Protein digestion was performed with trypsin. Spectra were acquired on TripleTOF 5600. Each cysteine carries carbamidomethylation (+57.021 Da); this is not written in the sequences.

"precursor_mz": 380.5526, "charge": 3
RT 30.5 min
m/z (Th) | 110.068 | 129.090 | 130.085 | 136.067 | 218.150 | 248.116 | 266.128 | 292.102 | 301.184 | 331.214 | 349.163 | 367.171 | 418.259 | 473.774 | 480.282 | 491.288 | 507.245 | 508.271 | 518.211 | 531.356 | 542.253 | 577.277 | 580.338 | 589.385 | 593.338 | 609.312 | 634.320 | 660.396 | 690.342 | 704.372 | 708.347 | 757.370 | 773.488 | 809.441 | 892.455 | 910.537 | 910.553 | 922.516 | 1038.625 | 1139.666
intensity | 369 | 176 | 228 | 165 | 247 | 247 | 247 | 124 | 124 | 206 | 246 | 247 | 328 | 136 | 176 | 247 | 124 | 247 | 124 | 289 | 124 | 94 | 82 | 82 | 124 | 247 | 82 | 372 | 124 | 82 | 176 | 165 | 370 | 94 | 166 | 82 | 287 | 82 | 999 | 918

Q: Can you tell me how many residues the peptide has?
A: Residues: 11.

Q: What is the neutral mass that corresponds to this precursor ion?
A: The expression (m/z − 1.00728) × 3 evaluates to 1138.636 Da.

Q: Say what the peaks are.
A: {"y2": 218.150, "y4": 418.259, "y5": 531.356, "y6": 660.396, "y7": 773.488, "y8": 910.537, "y9^2": 491.288, "b4": 367.171, "b9": 922.516, "y1-NH3": 130.085, "b4-H2O": 349.163, "b7-H2O": 704.372, "int. GAH": 266.128}

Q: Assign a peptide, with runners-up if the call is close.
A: TGAHLELSLAK
Estimated confidence: high

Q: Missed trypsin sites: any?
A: Count: 0.

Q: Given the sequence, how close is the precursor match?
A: The m/z calculates to 380.5522, so the error is +1.2 ppm.